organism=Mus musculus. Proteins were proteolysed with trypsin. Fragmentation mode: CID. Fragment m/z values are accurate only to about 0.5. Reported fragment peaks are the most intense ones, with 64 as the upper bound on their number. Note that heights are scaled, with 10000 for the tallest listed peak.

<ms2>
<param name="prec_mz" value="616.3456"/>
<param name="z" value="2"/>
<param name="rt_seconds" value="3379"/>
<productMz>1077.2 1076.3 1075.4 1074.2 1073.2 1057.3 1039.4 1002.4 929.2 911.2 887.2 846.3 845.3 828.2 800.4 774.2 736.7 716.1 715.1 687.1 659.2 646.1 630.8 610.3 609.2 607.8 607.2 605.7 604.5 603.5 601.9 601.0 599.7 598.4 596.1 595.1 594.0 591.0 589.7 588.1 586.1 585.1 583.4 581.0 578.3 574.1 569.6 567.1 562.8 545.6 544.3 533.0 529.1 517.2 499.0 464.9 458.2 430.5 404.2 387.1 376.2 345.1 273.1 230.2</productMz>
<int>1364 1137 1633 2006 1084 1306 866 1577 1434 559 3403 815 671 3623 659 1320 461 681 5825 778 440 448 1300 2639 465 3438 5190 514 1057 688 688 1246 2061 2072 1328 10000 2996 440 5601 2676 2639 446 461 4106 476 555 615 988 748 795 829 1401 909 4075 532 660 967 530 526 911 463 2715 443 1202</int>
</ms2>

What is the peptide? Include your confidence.
* [TMT6plex]-DLQEITQR 0.99

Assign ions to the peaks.
458.2 [b2], 499.0 [y4-H2O], 517.2 [y4], 586.1 [b3], 607.2 [prec-H2O^2], 646.1 [y5], 687.1 [a4], 715.1 [b4], 716.1 [b4+i], 774.2 [y6], 828.2 [b5], 887.2 [y7], 911.2 [b6-H2O], 929.2 [b6], 1039.4 [b7-H2O], 1057.3 [b7]

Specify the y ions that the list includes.
y4, y5, y6 and y7.

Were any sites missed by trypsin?
No.

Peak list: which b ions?
b2, b3, b4, b5, b6 and b7.

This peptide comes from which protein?
Protein DOP1B (Dop1b, Q3UHQ6), residues 1825 to 1832.